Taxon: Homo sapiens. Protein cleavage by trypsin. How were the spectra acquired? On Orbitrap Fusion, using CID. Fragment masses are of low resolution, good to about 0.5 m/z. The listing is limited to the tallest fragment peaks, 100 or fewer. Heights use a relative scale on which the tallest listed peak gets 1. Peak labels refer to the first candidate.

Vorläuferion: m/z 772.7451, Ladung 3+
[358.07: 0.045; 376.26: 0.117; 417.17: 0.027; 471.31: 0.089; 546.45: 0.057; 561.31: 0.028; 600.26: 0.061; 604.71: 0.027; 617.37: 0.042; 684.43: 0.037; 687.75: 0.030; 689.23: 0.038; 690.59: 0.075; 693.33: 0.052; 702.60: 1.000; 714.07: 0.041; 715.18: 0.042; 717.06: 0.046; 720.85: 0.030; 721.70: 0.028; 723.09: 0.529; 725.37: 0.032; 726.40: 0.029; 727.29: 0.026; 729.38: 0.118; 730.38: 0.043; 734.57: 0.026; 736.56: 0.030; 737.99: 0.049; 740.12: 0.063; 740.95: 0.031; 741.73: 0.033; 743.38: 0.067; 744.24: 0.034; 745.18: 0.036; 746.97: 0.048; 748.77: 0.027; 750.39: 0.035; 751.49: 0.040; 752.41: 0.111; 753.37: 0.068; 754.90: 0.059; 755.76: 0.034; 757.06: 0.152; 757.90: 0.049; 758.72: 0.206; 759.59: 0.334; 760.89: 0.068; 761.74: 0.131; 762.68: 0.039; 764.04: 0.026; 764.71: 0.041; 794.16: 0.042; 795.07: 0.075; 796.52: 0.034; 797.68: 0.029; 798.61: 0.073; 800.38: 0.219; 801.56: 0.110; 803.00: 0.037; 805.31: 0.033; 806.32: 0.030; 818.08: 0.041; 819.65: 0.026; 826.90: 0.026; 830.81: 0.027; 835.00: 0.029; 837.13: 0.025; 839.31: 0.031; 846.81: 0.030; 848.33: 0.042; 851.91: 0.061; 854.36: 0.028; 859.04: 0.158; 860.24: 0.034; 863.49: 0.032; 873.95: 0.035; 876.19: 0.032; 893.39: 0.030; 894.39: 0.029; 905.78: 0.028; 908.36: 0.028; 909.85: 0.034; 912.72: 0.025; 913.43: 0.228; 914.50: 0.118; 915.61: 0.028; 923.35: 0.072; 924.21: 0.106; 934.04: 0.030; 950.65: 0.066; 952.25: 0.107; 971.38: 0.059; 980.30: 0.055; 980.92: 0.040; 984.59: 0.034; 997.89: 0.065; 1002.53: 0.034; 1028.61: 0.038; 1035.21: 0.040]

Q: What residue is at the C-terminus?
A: K = lysine.

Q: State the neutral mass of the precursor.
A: (m/z − 1.00728) × 3 = 2315.213 Da.

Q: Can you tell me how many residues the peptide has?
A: 19 residues in total.

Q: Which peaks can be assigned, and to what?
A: 702.60 (y11^2+), 913.43 (b8), 800.38 (b7), 758.72 (y12^2+), 859.04 (y14^2+), 914.50 (b8 iso1), 729.38 (b6), 376.26 (y1), 801.56 (b7 iso1), 471.31 (b4), 600.26 (b5), 730.38 (b6 iso1), 617.37 (y3)

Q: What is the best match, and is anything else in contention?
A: (+42.01)-SVELEEALPVTTAEGMAK(+42.01)K(+229.16)
Est. probability: 0.99
Not ruled out: none close

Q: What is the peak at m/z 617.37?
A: m/z 617.37 represents y3, namely the last 3 residues (AKK), charge 1+.

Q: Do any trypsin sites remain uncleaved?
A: None present.

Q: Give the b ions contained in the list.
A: b4, b5, b6, b7 and b8.